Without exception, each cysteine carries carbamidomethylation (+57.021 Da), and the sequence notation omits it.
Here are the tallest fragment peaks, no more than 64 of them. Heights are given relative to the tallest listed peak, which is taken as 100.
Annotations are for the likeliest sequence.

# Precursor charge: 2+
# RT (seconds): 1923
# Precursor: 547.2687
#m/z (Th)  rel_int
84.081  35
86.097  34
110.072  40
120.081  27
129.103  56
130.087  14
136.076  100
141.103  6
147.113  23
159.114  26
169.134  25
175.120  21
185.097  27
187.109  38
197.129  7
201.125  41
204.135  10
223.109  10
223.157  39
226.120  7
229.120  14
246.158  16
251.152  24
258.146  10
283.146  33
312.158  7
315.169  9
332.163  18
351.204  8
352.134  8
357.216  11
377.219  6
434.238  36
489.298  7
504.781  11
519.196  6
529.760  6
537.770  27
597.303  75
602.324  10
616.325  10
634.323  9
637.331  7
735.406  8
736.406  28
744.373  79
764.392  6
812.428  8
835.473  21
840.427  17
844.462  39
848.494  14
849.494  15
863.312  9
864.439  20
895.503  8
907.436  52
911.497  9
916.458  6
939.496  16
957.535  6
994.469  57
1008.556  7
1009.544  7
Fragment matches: {"y1 +R": 175.120, "y4 +SAT": 434.238, "y5 +Y": 597.303, "y6 +F": 744.373, "y7 +Y": 907.436, "y8 +S": 994.469, "b2 +VS": 187.109, "b3-H2O": 332.163, "a2": 159.114, "F immonium": 120.081, "Y immonium": 136.076}
Candidate: VSYFYSATR
Conf.: confident, 99%
Other contenders: nothing close
PTMs: none
Molecular formula: C51H72N12O15
Error: -1.1 ppm
Matched intensity: 38%
Bond coverage: 6 of 8
Observed mass: 1092.523 Da
Likely interfering peptide: EKVVGYEIR (2+, m/z 546.81): b2 258.146, b3 357.216, y5 637.331, y6 736.406, y7 835.473

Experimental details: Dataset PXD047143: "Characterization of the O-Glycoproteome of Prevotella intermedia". The sample is from Prevotella intermedia ATCC 25611 = DSM 20706. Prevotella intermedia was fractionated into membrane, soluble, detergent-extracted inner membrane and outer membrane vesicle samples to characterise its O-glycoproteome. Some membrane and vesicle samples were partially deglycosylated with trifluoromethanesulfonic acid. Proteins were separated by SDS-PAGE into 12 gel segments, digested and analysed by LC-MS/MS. The sample: strain: ATCC 25611. Protein cleavage by trypsin. The peptides were measured on Orbitrap Fusion Lumos.